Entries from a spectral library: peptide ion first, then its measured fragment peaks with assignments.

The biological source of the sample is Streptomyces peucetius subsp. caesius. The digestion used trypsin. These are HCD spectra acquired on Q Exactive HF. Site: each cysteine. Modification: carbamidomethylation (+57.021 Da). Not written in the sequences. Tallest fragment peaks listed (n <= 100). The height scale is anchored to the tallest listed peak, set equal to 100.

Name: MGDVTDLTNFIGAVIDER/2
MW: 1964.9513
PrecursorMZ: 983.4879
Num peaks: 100
158.09 2 y1-17
169.13 2
175.12 22 y1
183.11 3 int VT-18
187.11 11 int DV-28
189.07 5 b2
201.12 5 int VT
215.10 3 int DV
217.08 4 int TD
226.12 3
228.14 3 int GAV
229.12 2 int DL
233.10 2
240.10 5
244.13 4
258.11 5
269.13 3
272.12 4 int GDV
286.15 3 y2-18
287.14 4 y2-17
298.14 6 int DVT-18
301.52 4
304.10 62 b3
304.16 100 y2
312.16 3 int TDL-18
316.15 7 int DVT
325.19 2
329.19 2
330.16 6 int TDL
353.18 5
355.16 8
363.17 4 int TNF
370.11 3
372.16 2
373.17 6 int GDVT
375.17 27 a4
387.13 3
393.17 2
401.18 2 y3-18
402.16 2 y3-17
403.16 7 b4
405.14 4
413.20 2
417.18 3
419.19 14 y3
424.22 3
431.23 3
452.18 2
470.19 4
471.23 2
476.24 2
484.15 4
486.20 5 b5-18
488.20 4
502.15 2
504.21 5 b5
515.26 3
526.21 2
532.27 17 y4
555.22 2
583.22 3
591.28 2
601.22 5
619.24 8 b6
631.34 14 y5
633.25 4
687.31 2
702.38 9 y6
704.33 2 a7
714.31 3 b7-18
732.32 3 b7
759.40 69 y7
815.36 5 b8-18
872.48 35 y8
912.37 2
929.41 2 b9-18
930.39 2 b9-17
948.47 3
949.48 3
1019.55 28 y9
1076.48 2 b10-18
1077.46 2 b10-17
1094.48 5 b10
1116.57 5 y10-17
1133.60 44 y10
1190.60 2
1216.63 3 y11-18
1217.62 4 y11-17
1234.64 65 y11
1329.71 2 y12-18
1330.70 4 y12-17
1347.73 27 y12
1360.70 3
1445.73 3 y13-17
1462.76 23 y13
1473.78 2
1545.78 3 y14-18
1546.77 4 y14-17
1547.79 2 b15
1563.80 26 y14
Conf.: confident, 99%